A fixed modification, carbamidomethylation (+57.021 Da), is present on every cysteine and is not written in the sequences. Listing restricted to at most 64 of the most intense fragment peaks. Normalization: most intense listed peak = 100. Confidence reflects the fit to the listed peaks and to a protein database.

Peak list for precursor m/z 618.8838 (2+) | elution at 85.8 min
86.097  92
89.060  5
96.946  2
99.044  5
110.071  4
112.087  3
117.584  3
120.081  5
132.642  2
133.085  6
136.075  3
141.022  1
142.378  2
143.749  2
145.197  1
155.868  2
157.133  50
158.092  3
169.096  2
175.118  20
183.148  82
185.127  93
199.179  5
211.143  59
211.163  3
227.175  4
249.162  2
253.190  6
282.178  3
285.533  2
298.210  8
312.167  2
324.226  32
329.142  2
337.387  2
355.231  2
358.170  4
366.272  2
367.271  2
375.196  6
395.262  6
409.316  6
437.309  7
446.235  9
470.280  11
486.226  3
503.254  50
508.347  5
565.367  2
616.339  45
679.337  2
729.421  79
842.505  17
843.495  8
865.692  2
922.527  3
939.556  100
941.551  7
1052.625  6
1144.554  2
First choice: ALLPILLGAAER, confident
Calculated monoisotopic mass: 1235.7602 Da; Precursor mass error: -5.7 ppm; Bond coverage: 9 of 11; From protein: Lipid-A-disaccharide synthase (lpxB, A0A0K2GG48); Protein's organism: Nitrospira moscoviensis
Annotated peaks: 86.097 immonium L/I | 112.087 immonium R-NH3 | 157.133 a2 | 158.092 y1-NH3 | 175.118 y1 | 183.148 int. LP-CO | 185.127 b2 | 199.179 int. LL-CO | 211.143 int. LP | 227.175 int. LL | 298.210 b3 | 324.226 int. LLP | 329.142 int. GAAE | 355.231 int. LLGA | 358.170 y3-NH3 | 367.271 a4 | 375.196 y3 | 395.262 b4 | 437.309 int. LLPI | 446.235 y4 | 470.280 y9++ | 486.226 y5-NH3 | 503.254 y5 | 508.347 b5 | 565.367 int. PILLGA | 616.339 y6 | 729.421 y7 | 842.505 y8 | 922.527 y9-NH3 | 939.556 y9

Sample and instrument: Sample: Nitrospira moscoviensis. Sample details: run type: fraction series; strain: M-1; genome: NZ_CP011801.1; material: cells; medium: NOB mineral salts medium with nitrite; setting: membrane bioreactor, steady state; extract: soluble protein fraction, high pH reversed-phase fractionated; fraction: high pH fraction 7. The protease used was trypsin. MS used: Q Exactive.